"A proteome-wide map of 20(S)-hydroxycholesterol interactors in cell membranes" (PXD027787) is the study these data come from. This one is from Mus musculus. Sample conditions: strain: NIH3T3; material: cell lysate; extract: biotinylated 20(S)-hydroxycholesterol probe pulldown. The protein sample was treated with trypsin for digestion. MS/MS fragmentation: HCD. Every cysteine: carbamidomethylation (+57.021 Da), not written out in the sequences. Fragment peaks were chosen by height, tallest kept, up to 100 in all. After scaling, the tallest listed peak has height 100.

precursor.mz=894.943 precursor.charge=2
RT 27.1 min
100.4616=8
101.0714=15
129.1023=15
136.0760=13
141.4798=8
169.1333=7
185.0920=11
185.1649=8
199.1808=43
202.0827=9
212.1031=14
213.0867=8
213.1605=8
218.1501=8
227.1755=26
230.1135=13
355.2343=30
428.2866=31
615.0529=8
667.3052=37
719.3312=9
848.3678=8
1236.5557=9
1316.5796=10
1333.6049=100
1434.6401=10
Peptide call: IIQTPGLW(+31.99)ESENQNK (40%)
Peak annotations:
- 719.3312: y6
- 848.3678: y7
- 1236.5557: y10
- 1333.6049: y11
- 667.3052: y11^2+
- 1434.6401: y12
- 227.1755: b2
- 355.2343: b3
- 129.1023: y1-H2O
- 1316.5796: y11-NH3
- 199.1808: a2
- 212.1031: internal QT-H2O
- 230.1135: internal QT
- 101.0714: immonium Q